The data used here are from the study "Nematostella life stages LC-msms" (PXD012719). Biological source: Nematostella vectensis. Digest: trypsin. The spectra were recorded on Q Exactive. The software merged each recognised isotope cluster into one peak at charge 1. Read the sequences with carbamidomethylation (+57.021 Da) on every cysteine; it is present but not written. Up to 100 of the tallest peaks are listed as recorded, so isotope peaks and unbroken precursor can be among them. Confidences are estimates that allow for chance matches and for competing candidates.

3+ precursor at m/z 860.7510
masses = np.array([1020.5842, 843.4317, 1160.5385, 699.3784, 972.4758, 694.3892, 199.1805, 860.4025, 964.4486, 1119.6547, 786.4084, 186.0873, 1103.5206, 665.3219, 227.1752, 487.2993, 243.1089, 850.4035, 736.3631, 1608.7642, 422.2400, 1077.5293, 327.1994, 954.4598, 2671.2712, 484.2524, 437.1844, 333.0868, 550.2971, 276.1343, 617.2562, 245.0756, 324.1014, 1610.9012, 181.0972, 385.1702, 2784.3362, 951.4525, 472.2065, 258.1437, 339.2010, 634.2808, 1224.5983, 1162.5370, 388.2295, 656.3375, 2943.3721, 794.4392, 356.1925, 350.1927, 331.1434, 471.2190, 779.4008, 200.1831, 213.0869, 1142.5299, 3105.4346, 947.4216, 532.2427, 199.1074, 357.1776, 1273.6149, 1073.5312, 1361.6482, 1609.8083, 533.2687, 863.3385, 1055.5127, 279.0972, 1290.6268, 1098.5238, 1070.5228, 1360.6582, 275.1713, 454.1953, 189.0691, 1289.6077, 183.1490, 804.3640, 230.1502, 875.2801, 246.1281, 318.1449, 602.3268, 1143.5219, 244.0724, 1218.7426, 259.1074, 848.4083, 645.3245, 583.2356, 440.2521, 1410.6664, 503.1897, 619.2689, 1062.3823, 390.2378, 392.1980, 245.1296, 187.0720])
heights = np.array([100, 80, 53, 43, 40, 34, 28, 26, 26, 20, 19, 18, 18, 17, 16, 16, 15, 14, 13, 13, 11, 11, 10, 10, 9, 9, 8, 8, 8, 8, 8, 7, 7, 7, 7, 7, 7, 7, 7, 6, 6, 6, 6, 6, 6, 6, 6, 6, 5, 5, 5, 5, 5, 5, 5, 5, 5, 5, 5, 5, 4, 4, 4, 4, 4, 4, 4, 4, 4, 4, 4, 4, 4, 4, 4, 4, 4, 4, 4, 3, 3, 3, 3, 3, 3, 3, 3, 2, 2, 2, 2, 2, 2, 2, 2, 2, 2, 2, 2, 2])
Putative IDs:
- NAGIDYPIQTFSIGMEGSPDVAAAR (0.99)
Modified residues: none
Precursor error: -0.6 ppm
Intensity explained: 43%
Bonds covered: 18 of 24
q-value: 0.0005
Species: Nematostella vectensis
Residues whose order the peaks leave open: N1-A2, P7-Q9, A22-R25
Explained peaks: 843.4317 y9+, 1160.5385 y12+, 699.3784 y7+, 972.4758 b9+, 786.4084 y8+, 186.0873 b2+, 1103.5206 y11+, 487.2993 y5+, 243.1089 b3+, 1608.7642 b15+, 954.4598 b9-H2O+, 617.2562 b6-NH3+, 258.1437 internal-SIG, 339.2010 internal-PIQ, 634.2808 b6+, 1224.5983 y24-H2O++, 388.2295 y4+, 356.1925 b4+, 350.1927 y7++, 471.2190 b5+, 213.0869 internal-PD, 1142.5299 y12-H2O+, 357.1776 internal-AGID, 1273.6149 y13+, 1073.5312 b10+, 1055.5127 y20++, 279.0972 internal-DY, 1290.6268 p++, 1360.6582 y14+, 454.1953 b5-NH3+, 189.0691 internal-GM, 1289.6077 b12-H2O+, 602.3268 y6+, 440.2521 internal-PIQT, 187.0720 internal-EG